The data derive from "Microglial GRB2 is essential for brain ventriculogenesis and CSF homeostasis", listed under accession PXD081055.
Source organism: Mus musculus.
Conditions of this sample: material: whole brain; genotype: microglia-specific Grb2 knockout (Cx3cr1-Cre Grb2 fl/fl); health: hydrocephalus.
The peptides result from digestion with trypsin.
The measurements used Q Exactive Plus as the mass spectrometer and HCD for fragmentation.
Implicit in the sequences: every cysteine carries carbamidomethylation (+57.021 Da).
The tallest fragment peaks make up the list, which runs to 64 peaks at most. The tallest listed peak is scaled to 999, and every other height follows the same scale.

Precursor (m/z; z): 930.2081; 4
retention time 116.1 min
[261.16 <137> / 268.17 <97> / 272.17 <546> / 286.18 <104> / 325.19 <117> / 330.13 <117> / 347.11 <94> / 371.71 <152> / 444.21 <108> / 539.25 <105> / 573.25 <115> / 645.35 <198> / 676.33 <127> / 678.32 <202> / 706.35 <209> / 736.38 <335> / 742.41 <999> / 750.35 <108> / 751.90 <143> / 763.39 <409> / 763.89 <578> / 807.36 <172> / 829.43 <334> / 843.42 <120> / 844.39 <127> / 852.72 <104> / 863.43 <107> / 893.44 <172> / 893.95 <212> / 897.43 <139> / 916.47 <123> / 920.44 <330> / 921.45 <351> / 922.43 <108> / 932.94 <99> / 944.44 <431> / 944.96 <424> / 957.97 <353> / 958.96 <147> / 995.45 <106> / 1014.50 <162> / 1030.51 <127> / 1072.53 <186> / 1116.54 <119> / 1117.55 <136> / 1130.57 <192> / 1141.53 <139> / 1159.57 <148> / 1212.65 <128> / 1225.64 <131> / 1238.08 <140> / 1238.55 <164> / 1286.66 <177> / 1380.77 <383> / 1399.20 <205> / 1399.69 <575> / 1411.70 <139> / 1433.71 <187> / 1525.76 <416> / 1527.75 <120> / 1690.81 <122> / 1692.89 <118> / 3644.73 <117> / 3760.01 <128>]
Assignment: IEDSQPHIPLIDDTDLEEDAALKQNSSPPSSLNK as its M+1 isotope, 75%; IEDSQPHIPLIDDTDLEEDAALKQ(deam)NSSPPSSLNK, 5%; something else, 20%
Deamidation and a 13C precursor both add about 1 Da.
Precursor neutral mass: 3716.803 Da (M+1 peak)
Peak assignments (first sequence): 261.16 y2; 645.35 y6; 742.41 y7; 371.71 y7(2+); 829.43 y8; 916.47 y9; 1030.51 y10; 1286.66 y12; 893.44 y17(2+); 957.97 y18(2+); 1014.50 y19(2+); 1399.20 y26(2+); 573.25 b5; 807.36 b7; 920.44 b8; 1130.57 b10; 1141.53 y11-17; 1225.64 b11-18; 1527.75 b28-18(2+); 893.95 y17(2+) M+1; 1399.69 y26(2+) M+1